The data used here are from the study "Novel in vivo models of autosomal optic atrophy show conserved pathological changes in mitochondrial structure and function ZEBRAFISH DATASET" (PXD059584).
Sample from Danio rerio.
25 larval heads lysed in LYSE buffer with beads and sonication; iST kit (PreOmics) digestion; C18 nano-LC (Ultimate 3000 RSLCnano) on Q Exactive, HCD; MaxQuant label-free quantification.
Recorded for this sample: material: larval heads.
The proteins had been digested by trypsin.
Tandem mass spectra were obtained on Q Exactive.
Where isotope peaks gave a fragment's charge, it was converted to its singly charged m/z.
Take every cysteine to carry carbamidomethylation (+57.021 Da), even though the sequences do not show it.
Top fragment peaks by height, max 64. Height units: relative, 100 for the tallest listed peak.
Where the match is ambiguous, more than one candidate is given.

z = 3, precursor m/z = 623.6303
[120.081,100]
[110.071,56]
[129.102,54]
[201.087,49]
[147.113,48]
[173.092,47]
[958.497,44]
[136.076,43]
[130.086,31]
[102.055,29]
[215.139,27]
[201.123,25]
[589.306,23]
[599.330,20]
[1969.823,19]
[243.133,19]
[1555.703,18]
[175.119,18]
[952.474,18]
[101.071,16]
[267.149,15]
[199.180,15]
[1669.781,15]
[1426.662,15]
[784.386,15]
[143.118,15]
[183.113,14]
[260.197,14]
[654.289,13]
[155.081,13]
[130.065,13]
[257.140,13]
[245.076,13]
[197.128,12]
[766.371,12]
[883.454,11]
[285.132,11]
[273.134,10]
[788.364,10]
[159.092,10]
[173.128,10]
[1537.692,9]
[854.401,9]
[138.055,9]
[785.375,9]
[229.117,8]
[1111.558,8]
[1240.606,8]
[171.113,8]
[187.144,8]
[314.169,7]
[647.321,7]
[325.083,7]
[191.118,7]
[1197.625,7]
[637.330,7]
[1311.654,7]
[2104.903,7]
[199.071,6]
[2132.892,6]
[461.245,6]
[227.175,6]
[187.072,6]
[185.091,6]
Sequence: AELEDAEDIVHEEELK
P(correct): 99%
Mods: none; Formula: C79H125N19O33; Monoisotopic mass: 1867.8687 Da; Precursor mass error: +0.2 ppm; Backbone bonds with an ion: 11 of 15
Annotation: imm(E) at 102.055; imm(H) at 110.071; y1-H2O at 129.102; y1-NH3 at 130.086; y1 at 147.113; a2 at 173.092; b2 at 201.087; y2 at 260.197; b3 at 314.169; y5 at 647.321; y6-H2O at 766.371; y6 at 784.386; y7 at 883.454; y9 at 1111.558; y10 at 1240.606; y11 at 1311.654; y12 at 1426.662; y13-H2O at 1537.692; y13 at 1555.703